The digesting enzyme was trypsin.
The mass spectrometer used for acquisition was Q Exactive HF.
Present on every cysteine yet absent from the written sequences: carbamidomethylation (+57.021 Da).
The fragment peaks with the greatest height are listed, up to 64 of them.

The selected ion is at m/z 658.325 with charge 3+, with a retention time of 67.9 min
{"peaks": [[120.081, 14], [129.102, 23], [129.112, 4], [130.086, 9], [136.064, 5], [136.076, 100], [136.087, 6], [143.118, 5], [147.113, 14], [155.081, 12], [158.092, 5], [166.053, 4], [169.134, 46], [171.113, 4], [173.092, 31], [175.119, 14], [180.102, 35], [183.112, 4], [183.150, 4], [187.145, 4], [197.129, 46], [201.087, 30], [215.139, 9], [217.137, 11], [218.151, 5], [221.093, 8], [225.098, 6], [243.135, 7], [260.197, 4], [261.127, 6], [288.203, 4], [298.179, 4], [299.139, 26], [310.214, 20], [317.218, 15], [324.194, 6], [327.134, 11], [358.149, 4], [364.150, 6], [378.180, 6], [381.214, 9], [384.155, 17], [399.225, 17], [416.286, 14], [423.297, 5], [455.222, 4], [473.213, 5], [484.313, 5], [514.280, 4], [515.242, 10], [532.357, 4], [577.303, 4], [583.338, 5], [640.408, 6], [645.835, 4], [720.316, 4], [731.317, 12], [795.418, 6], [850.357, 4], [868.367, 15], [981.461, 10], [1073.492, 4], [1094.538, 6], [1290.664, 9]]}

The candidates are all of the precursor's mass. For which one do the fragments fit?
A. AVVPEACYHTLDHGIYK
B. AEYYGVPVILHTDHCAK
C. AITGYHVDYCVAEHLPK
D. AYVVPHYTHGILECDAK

Answer: B
How many b and y ions does each candidate match? 2 for A, 12 for B, 1 for C and 2 for D.

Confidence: 99%
Fragment matches: y1-H2O 129.10, y1-NH3 130.09, Imm-Y 136.08, y1 147.11, a2 173.09, b2 201.09, y2 218.15, PVI internal 310.21, b3 364.15, y3 378.18, YYG internal 384.16, PVIL internal 423.30, y4 515.24, y11++ 645.84, y6 731.32, y7-H2O 850.36, y7 868.37, y8 981.46, y9 1094.54, y11 1290.66